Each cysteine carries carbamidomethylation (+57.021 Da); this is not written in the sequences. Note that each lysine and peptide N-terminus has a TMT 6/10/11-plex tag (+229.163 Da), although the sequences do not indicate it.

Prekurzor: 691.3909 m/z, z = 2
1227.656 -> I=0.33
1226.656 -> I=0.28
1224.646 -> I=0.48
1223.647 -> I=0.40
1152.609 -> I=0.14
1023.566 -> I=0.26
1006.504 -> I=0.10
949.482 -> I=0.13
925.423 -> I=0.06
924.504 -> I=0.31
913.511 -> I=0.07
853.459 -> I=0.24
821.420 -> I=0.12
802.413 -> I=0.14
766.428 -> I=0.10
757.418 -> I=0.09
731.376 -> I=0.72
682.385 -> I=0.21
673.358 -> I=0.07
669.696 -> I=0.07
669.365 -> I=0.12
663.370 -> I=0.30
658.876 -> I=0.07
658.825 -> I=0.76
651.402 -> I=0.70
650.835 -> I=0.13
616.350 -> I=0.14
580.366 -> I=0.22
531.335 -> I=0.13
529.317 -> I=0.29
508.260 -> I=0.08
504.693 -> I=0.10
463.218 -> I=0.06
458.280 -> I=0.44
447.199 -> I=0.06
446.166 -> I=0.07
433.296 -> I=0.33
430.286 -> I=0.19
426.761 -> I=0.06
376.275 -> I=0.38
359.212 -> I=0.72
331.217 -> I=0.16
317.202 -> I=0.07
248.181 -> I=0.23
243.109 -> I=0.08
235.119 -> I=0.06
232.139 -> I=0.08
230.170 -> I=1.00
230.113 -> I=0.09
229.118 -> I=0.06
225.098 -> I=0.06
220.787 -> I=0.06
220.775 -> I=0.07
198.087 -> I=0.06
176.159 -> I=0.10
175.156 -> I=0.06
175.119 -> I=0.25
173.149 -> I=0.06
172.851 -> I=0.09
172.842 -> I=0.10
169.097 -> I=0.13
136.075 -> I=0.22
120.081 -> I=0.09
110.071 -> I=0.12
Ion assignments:
  230.170 whole tag
  359.212 b(1)
  731.376 b(5)
  651.402 y(4)
  458.280 b(2)
  376.275 y(1)
  433.296 y(2)
  924.504 y(7)
  529.317 b(3)
  1023.566 y(8)
  853.459 y(6)
  580.366 y(3)
  682.385 parent-H2O++
  430.286 a(2)
  331.217 a(1)
  802.413 b(6)
  616.350 b(4)
  949.482 b(7)
  1006.504 b(8)
  766.428 y(5)
  120.081 imm. F
Candidates, best first:
  EVASDAFGK (99%)
Modifications: only the fixed ones | Error: +1.3 ppm | Share of listed intensity explained: 53% | Bond coverage: 8 of 8 | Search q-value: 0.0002 | Order taken from the database: none

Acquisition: The sample under study is from Oceanidesulfovibrio marinus. Conditions of this sample: run type: fraction series; strain: CS1; material: cells. Protein digestion was performed with trypsin. The spectra come from Q Exactive Plus, and fragmentation was by HCD.